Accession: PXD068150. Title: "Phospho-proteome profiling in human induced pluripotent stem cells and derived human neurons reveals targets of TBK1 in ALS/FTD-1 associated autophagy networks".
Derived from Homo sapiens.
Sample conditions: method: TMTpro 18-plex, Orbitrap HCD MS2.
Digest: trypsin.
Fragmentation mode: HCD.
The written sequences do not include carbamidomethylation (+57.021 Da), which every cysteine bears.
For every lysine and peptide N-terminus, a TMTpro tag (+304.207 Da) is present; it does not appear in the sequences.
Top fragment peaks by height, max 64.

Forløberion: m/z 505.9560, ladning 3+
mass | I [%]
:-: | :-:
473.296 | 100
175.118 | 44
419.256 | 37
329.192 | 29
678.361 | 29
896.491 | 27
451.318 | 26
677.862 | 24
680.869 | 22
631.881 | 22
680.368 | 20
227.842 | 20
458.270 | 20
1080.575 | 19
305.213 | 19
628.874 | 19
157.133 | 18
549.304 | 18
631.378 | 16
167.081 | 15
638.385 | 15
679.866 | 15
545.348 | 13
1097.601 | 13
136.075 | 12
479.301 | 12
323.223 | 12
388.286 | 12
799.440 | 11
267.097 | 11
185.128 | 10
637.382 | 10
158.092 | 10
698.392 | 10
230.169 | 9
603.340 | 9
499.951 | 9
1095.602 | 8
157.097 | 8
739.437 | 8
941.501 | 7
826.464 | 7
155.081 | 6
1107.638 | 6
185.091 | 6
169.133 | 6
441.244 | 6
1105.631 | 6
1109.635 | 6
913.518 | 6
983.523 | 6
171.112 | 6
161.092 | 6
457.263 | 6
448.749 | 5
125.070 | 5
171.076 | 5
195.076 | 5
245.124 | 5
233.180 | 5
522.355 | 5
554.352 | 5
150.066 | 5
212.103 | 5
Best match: NPSPTTRPVSR
ID confidence: 0.90
Other possibilities: nothing close
Theoretical neutral mass: 1514.8490 Da
Explained intensity: 31%
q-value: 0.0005
Source protein: Cip1-interacting zinc finger protein (CIZ1, Q9ULV3)
Location: 836-846
Observed mass: 1514.846 Da
Residues the ladder does not order: P2-S3, P4-R7, P8-S10
Explained peaks: y1-NH3 at 158.092; y1 at 175.118; y2-NH3 at 245.124; cleaved tag at 305.213; b1 at 419.256; y4-NH3 at 441.244; y8-NH3++ at 448.749; y8++ at 457.263; y4 at 458.270; precursor-H2O+++ at 499.951; y10++ at 549.304; b3 at 603.340; y6-NH3 at 698.392; y7-NH3 at 799.440; y8-NH3 at 896.491; y8 at 913.518; y9-NH3 at 983.523; y10-NH3 at 1080.575; y10 at 1097.601